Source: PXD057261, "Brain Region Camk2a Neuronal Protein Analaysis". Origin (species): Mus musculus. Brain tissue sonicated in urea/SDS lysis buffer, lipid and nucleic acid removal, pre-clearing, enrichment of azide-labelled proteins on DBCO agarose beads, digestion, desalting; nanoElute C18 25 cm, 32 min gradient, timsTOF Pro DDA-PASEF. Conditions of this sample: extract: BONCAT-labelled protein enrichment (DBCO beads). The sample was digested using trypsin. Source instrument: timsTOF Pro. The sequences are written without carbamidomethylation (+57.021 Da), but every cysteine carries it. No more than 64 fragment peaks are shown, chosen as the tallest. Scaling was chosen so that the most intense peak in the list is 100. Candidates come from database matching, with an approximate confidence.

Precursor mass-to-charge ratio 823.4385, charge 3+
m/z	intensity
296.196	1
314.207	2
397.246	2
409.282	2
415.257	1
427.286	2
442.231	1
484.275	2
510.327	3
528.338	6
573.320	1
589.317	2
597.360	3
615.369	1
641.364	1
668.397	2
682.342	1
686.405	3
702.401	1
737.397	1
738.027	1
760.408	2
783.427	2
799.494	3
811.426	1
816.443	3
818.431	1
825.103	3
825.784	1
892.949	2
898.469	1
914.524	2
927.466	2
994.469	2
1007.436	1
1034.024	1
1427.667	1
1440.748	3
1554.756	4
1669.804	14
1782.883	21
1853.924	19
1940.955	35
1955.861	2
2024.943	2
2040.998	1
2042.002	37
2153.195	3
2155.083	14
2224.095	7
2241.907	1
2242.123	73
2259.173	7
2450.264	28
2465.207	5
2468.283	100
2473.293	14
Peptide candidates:
- LISLTSALDD(-h2o)NKDGNINIDDLVK | 45%
- LISLTSALDDNKD(-h2o)GNINIDDLVK | 35%
Positional isomers that this scan does not fully resolve.
Species: Mus musculus
Neutral mass: 2467.294 Da
Fragment matches for the first candidate: 296.196: b3-H2O, 314.207: b3, 409.282: b4-H2O, 415.257: ISLT internal, 427.286: b4, 510.327: b5-H2O, 528.338: b5, 589.317: y5, 597.360: b6-H2O, 615.369: b6, 668.397: b7-H2O, 686.405: b7, 702.401: y6, 799.494: b8, 816.443: y7, 914.524: b9, 927.466: y17^2+, 1554.756: y14, 1669.804: y15, 1782.883: y16, 1853.924: y17, 1940.955: y18, 2042.002: y19, 2155.083: y20, 2224.095: y21-H2O, 2242.123: y21, 2468.283: precursor